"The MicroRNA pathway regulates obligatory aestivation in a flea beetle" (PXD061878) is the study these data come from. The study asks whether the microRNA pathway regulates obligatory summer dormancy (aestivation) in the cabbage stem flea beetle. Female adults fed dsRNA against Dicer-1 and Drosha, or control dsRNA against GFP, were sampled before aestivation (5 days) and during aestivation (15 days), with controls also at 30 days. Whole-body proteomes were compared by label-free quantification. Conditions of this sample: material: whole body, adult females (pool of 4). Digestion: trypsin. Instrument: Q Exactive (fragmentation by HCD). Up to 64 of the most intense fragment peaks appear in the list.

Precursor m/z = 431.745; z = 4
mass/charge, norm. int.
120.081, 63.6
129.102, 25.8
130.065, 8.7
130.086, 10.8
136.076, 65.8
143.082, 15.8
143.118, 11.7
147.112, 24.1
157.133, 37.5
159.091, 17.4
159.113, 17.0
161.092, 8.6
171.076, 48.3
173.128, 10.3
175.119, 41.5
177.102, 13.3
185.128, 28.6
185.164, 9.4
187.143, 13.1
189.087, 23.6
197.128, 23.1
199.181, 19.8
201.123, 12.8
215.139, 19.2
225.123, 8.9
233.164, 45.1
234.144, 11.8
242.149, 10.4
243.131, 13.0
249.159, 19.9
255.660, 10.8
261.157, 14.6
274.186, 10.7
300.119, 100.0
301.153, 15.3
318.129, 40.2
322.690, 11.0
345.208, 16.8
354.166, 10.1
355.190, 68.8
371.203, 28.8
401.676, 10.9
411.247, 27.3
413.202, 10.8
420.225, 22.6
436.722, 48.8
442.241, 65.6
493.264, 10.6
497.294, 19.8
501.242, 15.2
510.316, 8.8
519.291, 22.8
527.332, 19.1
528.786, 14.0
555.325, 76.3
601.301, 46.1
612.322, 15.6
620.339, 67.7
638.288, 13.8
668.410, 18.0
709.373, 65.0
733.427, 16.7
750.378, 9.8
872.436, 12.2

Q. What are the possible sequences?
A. RVDAILAIYPDGHKR
Estimated probability: 0.99

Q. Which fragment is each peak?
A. b2-NH3++ 120.081, imm. Y 136.076, y1 175.119, b3-H2O++ 177.102, y6++ 355.190, b3 371.203, y7++ 436.722, b4 442.241, y8++ 493.264, y4 497.294, a5 527.332, y9++ 528.786, b5 555.325, y5 612.322, b6 668.410, y6 709.373, y7 872.436
Likely co-fragmented peptide: GAITVWSK (2+, m/z 431.25): y1 147.112, y2 234.144, b3 242.149, y3 420.225, y4 519.291, y5 620.339, y6 733.427